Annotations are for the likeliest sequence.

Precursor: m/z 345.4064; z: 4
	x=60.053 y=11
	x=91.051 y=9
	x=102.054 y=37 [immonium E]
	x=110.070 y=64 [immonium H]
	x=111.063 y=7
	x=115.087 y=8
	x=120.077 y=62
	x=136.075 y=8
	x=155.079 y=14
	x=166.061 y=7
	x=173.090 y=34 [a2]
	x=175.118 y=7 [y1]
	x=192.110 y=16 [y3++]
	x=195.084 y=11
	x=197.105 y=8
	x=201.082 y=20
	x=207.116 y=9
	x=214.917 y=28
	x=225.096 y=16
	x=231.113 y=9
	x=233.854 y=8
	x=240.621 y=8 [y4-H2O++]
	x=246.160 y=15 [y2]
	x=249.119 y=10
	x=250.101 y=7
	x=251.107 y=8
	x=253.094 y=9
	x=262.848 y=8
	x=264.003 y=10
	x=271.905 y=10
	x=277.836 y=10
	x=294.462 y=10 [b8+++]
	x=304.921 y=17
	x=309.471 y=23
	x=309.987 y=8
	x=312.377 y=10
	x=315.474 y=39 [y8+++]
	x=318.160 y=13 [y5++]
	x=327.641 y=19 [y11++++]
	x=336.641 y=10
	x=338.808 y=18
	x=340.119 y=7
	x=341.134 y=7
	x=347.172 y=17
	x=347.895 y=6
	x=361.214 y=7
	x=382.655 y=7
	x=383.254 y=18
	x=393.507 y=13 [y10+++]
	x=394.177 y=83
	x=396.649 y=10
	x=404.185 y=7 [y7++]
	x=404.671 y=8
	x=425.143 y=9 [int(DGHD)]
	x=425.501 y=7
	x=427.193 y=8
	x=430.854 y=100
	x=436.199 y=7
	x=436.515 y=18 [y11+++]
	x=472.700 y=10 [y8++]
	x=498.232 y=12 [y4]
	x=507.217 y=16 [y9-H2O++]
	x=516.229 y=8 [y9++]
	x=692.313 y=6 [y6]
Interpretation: AEFSHDGHDHAR [fairly high]
Mods: none
Molecular formula: C57H79N21O20
Calculated monoisotopic mass: 1377.5810 Da
Error: +11.2 ppm
Cleavages seen: 11 of 11
Taxon: Haloferax mediterranei
Residues whose order the peaks leave open: none

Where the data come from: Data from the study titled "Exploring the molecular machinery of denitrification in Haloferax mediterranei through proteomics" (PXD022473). Sample origin: Haloferax mediterranei ATCC 33500. Recorded for this sample: strain: R-4 (ATCC 33500); material: membrane fraction (detergent micelles); genotype: wild type; treatment: anaerobic with 50 mM nitrate (denitrifying); time: 6 days anaerobic incubation; medium: 20% salt water with 0.5% yeast extract; extract: Triton X-100 solubilised membrane proteins; method: reversed-phase peptide LC, positive ESI QTOF, Auto MS/MS. The proteins were cleaved with trypsin. Dissociation method: CID.